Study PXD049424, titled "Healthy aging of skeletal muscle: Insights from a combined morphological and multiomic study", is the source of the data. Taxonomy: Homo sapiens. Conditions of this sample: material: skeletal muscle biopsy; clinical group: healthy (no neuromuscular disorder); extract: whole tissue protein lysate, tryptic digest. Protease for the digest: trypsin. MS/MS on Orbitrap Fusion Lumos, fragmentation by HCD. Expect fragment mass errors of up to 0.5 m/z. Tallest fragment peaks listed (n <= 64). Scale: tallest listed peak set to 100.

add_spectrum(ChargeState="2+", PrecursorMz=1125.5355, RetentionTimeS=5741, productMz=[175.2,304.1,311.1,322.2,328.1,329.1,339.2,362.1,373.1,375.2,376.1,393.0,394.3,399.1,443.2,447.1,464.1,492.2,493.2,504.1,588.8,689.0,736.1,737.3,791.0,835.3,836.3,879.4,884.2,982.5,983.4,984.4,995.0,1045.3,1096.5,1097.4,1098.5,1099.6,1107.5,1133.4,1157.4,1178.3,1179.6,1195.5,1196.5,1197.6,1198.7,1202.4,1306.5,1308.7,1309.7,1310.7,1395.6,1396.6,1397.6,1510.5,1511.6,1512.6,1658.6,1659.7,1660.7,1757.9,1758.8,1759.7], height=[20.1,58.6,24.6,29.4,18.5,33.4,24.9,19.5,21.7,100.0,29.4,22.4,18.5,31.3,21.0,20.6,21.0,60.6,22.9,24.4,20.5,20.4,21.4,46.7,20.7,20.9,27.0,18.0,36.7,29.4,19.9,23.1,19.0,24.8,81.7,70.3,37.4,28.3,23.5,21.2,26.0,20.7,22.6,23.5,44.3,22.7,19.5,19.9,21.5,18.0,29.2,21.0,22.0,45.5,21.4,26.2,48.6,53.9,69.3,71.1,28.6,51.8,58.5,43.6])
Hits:
1. AYSAVVFDSLVNFVCHTCFK - 99%
Chemical formula: C104H152N24O28S2 | Precursor error: -3.8 ppm | Share of listed intensity explained: 41% | Cleavages seen: 8 of 19 | Source protein: Histone-lysine N-methyltransferase SMYD1 (SMYD1, Q8NB12) | Protein positions: 38-57 | Protein's organism: Homo sapiens | Observed mass: 2249.056 Da | Order not fixed by the main ion series: A1-S3, S9-V11, F13-K20
Annotation:
  984.4 y8
  1098.5 y9 +N
  1397.6 y12 +SLV
  1512.6 y13 +D
  1659.7 y14 +F
  1758.8 y15 +V
  322.2 b3 +AYS
  393.0 b4 +A
  492.2 b5 +V
  1179.6 y10-H2O
  304.1 b3-H2O
  375.2 b4-H2O
  835.3 b8-H2O
  836.3 b8-NH3
  1395.6 b13-H2O
  1396.6 b13-NH3
  464.1 a5
  376.1 b4-H2O 13C
  493.2 b5 13C
  1099.6 y9 13C
  1660.7 y14 13C
  1759.7 y15 13C